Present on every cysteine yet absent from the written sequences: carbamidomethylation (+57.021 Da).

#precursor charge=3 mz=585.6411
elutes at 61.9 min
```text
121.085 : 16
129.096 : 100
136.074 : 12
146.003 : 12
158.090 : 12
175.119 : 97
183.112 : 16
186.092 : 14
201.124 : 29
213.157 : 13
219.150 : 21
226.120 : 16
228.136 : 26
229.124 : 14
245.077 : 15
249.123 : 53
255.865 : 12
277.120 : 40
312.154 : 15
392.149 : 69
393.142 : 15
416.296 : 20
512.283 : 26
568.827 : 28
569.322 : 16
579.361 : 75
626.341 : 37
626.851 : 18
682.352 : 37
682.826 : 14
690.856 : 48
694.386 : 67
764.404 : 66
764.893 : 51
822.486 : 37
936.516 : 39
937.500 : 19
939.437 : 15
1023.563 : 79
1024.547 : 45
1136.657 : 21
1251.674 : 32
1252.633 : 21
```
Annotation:
y1	175.119
y8	1023.563
y4	579.361
int FED	392.149
y5	694.386
y12(2+)	764.404
int FE-28	249.123
y11(2+)	690.856
int FE	277.120
y7	936.516
y11-17(2+)	682.352
y6	822.486
y10(2+)	626.341
y10	1251.674
int LS	201.124
y9(2+)	568.827
b3	228.136
y8(2+)	512.283
y9	1136.657
y3	416.296
int LS-18	183.112
int ED	245.077
Y immonium	136.074
y1-17	158.090
Leading candidate: AGVFEDLSNKDYLKR - 0.99
Modifications: none; Calculated mass: 1753.8999 Da; Intensity explained: 69%; Bond coverage: 11 of 14; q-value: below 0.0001; Protein match: Sugar ABC transporter, sugar-binding protein (rafE, A0A0H2URJ7); Taxon: Streptococcus pneumoniae

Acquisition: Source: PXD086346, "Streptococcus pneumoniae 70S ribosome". This one is from Streptococcus pneumoniae TIGR4. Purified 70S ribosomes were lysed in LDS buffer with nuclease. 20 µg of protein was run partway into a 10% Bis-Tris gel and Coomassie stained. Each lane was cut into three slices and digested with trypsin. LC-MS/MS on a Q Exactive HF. The sample: strain: TIGR4; material: purified 70S ribosome; genotype: wild type; extract: in-gel trypsin digest, three gel slices. Protease used: trypsin. MS used: Q Exactive HF.